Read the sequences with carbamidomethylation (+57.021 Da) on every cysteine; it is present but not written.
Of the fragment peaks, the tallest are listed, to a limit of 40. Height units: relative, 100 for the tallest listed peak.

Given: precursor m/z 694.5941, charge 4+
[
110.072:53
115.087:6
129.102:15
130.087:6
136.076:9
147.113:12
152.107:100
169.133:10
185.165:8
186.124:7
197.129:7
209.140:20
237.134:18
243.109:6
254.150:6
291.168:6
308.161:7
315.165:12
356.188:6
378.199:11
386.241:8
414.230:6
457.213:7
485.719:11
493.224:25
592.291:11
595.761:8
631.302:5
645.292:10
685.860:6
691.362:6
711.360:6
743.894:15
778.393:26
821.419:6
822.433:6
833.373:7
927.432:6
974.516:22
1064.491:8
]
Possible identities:
1. HVHQMAEHYGVPVILHTDHCAK[+68.0262]K (uncertain)
Precursor neutral mass: 2774.347 Da
Ion assignments: y1 at 147.113, y5 at 711.360, y5++ at 356.188, y7 at 927.432, y8 at 1064.491, y12++ at 743.894, b2 at 237.134, b7 at 833.373, b8++ at 485.719, b10++ at 595.761, b11++ at 645.292, y1-H2O at 129.102, y1-NH3 at 130.087, a2 at 209.140, int. GVP at 254.150, immonium H at 110.072, immonium Y at 136.076

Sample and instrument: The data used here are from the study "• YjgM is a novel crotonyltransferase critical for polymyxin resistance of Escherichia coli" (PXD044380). The sample material stems from Escherichia coli. Proteolytic enzyme: trypsin. The spectra come from Q Exactive, and fragmentation was by HCD.